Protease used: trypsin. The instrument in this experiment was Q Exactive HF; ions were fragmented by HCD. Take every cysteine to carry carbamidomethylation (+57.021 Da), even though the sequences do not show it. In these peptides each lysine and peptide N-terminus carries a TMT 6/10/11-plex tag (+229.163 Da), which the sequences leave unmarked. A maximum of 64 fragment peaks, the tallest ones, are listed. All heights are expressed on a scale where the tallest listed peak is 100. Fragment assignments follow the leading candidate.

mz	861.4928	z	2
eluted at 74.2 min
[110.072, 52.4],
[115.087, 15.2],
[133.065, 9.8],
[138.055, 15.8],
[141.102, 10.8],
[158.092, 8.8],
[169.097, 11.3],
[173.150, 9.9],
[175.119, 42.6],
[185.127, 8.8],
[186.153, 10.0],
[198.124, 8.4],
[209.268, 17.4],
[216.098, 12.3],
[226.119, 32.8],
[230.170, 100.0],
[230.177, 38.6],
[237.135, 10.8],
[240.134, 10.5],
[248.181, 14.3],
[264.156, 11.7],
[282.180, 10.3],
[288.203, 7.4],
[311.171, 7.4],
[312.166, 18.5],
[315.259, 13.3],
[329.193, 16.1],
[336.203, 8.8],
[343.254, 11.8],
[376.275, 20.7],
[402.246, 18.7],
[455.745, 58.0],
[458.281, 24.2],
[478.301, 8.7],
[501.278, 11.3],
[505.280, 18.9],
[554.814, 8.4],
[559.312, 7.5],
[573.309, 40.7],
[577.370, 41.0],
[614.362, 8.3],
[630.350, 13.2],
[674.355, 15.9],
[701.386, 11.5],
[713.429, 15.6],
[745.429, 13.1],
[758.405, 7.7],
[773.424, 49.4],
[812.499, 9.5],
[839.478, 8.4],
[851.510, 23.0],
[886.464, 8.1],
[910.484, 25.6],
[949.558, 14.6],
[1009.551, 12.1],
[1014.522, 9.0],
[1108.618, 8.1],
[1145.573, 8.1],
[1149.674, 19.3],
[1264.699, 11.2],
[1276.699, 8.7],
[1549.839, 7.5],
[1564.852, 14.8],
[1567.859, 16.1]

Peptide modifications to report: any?
No reportable modification.

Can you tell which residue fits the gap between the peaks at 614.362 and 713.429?
The interval measures 99.067 and matches valine (V), residue mass 99.068.

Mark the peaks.
110.072 → H immonium
158.092 → y1-NH3
175.119 → y1
230.170 → tag ion
312.166 → y3-NH3
315.259 → a1
329.193 → y3
336.203 → int. VHV
343.254 → b1
458.281 → b2
501.278 → y5
505.280 → b7++
554.814 → b8++
573.309 → b3
614.362 → y6
674.355 → b4
713.429 → y7
745.429 → a5
773.424 → b5
812.499 → y8
910.484 → b6
949.558 → y9
1009.551 → b7
1108.618 → b8
1149.674 → y11
1264.699 → y12

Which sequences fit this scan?
- LDDTVHVVIATPGR - confident